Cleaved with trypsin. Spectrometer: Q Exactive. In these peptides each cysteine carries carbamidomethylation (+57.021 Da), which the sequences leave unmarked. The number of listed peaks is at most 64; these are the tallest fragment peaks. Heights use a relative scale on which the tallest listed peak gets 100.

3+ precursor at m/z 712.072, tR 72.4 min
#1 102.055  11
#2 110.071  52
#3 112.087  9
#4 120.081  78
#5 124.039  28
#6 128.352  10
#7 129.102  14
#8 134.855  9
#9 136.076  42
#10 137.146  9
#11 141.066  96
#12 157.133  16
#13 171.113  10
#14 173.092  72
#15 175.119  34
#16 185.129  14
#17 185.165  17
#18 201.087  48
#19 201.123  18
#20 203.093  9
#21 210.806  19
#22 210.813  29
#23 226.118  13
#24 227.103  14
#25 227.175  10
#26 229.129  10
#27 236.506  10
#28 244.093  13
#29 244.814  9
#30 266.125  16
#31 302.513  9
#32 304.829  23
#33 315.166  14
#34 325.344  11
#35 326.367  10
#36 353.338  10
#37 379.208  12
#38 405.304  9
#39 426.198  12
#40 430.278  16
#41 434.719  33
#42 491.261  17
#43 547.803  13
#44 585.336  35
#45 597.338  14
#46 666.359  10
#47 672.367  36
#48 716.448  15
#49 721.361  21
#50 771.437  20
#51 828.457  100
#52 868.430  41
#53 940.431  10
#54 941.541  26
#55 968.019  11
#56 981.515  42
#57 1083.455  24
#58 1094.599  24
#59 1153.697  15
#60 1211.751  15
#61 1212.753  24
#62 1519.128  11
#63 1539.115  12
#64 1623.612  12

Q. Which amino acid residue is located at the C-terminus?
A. R = arginine.

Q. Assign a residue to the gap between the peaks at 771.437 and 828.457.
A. The residue mass of glycine (G) is 57.021, which matches the gap of 57.020.

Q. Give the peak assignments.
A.
m/z 102.055: imm(E)
m/z 110.071: imm(H)
m/z 112.087: imm(R-NH3)
m/z 120.081: imm(F)
m/z 157.133: int. IA-CO
m/z 171.113: int. LG
m/z 175.119: y1
m/z 185.129: int. IA
m/z 227.103: int. PE
m/z 227.175: int. LL
m/z 229.129: y2-NH3
m/z 244.093: int. EN
m/z 266.125: b2
m/z 379.208: b3
m/z 434.719: b7 2+
m/z 491.261: b8 2+
m/z 547.803: b9 2+
m/z 585.336: y5
m/z 597.338: b10 2+
m/z 672.367: y6
m/z 721.361: b6
m/z 771.437: y7
m/z 828.457: y8
m/z 868.430: b7
m/z 941.541: y9
m/z 981.515: b8
m/z 1094.599: b9
m/z 1153.697: y11

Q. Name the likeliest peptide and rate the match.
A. HQIVENFLLVLGVSPEIAR 0.99

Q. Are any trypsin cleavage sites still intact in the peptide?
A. No site was missed.